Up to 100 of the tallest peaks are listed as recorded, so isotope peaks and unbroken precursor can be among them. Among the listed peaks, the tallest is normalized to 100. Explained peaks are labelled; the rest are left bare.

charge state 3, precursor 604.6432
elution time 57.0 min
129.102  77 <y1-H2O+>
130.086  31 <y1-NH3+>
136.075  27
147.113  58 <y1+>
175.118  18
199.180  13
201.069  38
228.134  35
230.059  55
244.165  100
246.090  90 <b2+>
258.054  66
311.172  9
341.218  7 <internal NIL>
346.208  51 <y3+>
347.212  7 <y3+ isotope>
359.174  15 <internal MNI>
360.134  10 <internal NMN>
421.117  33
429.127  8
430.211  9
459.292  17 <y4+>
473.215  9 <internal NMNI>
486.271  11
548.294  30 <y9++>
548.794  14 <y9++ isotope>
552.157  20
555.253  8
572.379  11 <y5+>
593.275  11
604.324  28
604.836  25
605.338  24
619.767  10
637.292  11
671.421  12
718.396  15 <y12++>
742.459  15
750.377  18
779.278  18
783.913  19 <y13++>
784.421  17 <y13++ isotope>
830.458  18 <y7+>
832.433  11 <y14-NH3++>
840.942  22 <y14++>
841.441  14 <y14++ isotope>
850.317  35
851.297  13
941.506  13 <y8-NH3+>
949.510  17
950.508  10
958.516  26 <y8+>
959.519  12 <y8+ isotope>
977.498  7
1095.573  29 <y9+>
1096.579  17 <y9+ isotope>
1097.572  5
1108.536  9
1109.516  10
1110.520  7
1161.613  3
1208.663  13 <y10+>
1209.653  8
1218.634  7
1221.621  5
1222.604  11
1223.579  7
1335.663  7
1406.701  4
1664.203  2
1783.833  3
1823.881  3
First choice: MNMNILHQEELIAQK 99%
Mods: none | Chemical formula: C77H130N22O24S2 | Precursor error: +0.4 ppm | Matched intensity: 45% | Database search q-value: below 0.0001 | Source protein: SURP and G-patch domain-containing protein 1 (Sugp1, Q8CH02) | Precursor neutral mass: 1810.908 Da | Residues whose order the peaks leave open: N4-I5, A13-Q14

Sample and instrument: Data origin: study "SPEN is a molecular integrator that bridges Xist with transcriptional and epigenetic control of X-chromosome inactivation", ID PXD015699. Taxonomy: Mus musculus. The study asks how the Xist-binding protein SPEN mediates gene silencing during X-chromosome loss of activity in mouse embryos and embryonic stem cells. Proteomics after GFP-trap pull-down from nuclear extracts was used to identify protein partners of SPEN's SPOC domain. Sample conditions: material: nuclear extract; extract: GFP-trap immunoprecipitate. Peptides were generated by digestion with trypsin. Mass spectrometer: Q Exactive HF-X. Fragmentation method: HCD.